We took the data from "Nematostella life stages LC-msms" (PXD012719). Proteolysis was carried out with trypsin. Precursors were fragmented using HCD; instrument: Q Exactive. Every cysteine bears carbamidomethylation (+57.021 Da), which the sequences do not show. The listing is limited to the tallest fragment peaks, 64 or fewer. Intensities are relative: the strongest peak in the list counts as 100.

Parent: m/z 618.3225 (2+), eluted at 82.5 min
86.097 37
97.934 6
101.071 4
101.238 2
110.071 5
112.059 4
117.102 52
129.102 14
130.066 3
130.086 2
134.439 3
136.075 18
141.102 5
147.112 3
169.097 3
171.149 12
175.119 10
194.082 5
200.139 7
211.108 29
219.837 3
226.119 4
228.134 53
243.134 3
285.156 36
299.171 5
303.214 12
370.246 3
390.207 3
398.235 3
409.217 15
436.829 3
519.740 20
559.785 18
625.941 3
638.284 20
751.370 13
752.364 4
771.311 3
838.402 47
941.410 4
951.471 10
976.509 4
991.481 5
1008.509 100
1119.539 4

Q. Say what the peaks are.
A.
immonium L/I: 86.10
immonium Q: 101.07
y1: 175.12
a2: 200.14
b2-NH3: 211.11
b2: 228.13
b3: 285.16
int QGL: 299.17
a4: 370.25
b4: 398.24
y3: 409.22
y10-H2O++: 559.79
y5: 638.28
y6: 751.37
y7: 838.40
y8: 951.47
y9-NH3: 991.48
y9: 1008.51
y10-NH3: 1119.54

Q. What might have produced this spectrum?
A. VQGLSINDFSR - 0.99

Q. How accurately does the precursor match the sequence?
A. Calc. m/z 618.3226, error -0.1 ppm.

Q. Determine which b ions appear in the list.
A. b2, b3 and b4.